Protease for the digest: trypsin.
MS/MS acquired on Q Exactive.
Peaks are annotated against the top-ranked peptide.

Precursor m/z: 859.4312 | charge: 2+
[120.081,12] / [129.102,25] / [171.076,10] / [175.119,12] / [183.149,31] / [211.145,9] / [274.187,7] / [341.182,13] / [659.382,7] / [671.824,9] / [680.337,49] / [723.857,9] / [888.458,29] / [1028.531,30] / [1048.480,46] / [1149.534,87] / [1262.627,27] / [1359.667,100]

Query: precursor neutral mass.
1716.848 Da, where the mass equals 2 times (m/z − 1.00728).

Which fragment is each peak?
y1 +R (175.12), y2 +V (274.19), y6 (659.38), y8 +ND (888.46), y9 +C[+57.0215] (1048.48), y10 +T (1149.53), y11 +I (1262.63), y12 +P (1359.67), y12++ (680.34), y13++ +S (723.86), y12-NH3++ (671.82), b4-H2O (341.18), internal PI-CO (183.15), internal PI (211.15)

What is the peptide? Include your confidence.
  IGTSPITC[+57.0215]NDNLSAVR [high]

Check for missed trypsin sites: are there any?
Missed cleavages: none.

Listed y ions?
y1, y2, y6, y8, y9, y10, y11, y12 and y13.

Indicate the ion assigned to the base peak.
You are looking at y12 at m/z 1359.667, which corresponds to the last 12 residues (PITCNDNLSAVR), charge 1+.